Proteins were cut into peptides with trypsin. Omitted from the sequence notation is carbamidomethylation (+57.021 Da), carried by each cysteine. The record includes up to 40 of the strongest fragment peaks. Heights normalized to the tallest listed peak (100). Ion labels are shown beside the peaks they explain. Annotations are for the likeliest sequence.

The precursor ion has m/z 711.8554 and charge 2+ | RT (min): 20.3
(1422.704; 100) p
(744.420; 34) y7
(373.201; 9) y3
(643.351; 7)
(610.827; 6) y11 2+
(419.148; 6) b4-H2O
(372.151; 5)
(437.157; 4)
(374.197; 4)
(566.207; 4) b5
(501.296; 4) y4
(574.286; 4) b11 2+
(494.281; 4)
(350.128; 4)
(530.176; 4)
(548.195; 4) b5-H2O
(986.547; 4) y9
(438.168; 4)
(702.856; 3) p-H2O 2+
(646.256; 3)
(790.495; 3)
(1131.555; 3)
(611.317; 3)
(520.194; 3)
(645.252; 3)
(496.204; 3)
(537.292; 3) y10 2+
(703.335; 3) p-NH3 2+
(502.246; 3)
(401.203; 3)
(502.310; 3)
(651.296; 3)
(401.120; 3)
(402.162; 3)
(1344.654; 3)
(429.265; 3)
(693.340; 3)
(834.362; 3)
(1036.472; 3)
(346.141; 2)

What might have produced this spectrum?
SDFSEITAAKPEK (0.99)